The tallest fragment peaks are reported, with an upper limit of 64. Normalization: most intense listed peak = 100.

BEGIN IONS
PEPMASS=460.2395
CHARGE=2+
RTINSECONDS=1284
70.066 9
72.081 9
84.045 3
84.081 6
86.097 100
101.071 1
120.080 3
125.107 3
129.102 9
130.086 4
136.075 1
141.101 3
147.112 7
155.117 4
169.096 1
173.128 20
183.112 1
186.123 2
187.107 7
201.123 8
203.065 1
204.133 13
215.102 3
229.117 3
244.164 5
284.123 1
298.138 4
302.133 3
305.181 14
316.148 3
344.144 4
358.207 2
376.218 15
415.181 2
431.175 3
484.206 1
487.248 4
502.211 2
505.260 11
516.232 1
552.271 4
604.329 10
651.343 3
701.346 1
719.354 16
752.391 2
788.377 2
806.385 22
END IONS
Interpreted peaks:
147.112,y1 +K
204.133,y2 +G
305.181,y3 +T
376.218,y4 +A
505.260,y5 +E
604.329,y6 +V
719.354,y7 +D
806.385,y8 +S
201.123,b2 +LS
316.148,b3 +D
129.102,y1-H2O
130.086,y1-NH3
186.123,y2-H2O
187.107,y2-NH3
358.207,y4-H2O
487.248,y5-H2O
701.346,y7-H2O
788.377,y8-H2O
183.112,b2-H2O
298.138,b3-H2O
173.128,a2
203.065,int(SD)
215.102,int(DV)
229.117,int(VE)
284.123,int(SDV-H2O)
302.133,int(SDV)
344.144,int(DVE)
415.181,int(DVEA)
431.175,int(SDVE)
72.081,immonium V
84.045,immonium E-H2O
84.081,immonium K-NH3
86.097,immonium L/I
What it could be:
1. LSDVEATGK: 99%
Elemental formula: C38H66N10O16; Neutral mass: 918.464 Da; Residues the ladder does not order: none

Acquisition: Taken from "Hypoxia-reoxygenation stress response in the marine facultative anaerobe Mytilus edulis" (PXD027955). Sample organism: Mytilus edulis. Recorded for this sample: material: digestive gland mitochondria; extract: phosphoprotein enrichment; treatment: hypoxia-reoxygenation (10 min anoxia, 15 min reoxygenation). Digestion protease: trypsin. Run on Q Exactive.